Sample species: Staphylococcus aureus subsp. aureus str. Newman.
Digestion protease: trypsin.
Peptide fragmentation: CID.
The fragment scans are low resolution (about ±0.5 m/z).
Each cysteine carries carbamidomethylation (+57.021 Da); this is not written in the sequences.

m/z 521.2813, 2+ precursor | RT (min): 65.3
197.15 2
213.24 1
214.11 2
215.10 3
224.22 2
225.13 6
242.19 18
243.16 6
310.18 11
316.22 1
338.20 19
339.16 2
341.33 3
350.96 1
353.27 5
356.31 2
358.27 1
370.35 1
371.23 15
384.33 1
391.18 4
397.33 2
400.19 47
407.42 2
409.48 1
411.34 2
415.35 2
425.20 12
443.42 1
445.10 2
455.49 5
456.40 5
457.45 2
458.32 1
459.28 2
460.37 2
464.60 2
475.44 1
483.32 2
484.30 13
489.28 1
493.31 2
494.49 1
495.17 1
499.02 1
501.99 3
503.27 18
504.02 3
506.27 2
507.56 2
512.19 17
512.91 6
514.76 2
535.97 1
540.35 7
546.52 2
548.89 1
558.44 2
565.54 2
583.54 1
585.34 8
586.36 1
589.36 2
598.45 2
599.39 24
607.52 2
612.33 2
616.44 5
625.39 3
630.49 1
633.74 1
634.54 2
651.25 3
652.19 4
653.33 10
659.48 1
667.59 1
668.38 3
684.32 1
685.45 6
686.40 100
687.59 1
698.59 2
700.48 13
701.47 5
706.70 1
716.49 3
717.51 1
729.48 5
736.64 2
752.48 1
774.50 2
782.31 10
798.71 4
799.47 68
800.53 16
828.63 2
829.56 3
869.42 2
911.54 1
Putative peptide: EIISDIESK(+8.01) (prob. 0.99)
Modifications: a heavy SILAC label on K9 | Formula: C38[13C]6H76N8[15N]2O18 | Precursor error: -0.1 ppm | Intensity explained: 61% | Protein match: Uncharacterized protein (NWMN_1861, A0A0H3K9B0) | Location: 47-55 | Species: Staphylococcus aureus | Measured neutral mass: 1040.548 Da | Residues the ladder does not order: E1-I2, S8-K9
Interpreted peaks:
242.19 → y2
371.23 → y3
484.30 → y4
599.39 → y5
686.40 → y6
799.47 → y7
400.19 → y7++
356.31 → b3
353.27 → y3-H2O
668.38 → y6-H2O
338.20 → b3-H2O
425.20 → b4-H2O
540.35 → b5-H2O
653.33 → b6-H2O
215.10 → a2
782.31 → b7-H2O or y7-NH3
512.19 → p-H2O++
687.59 → y6 isotope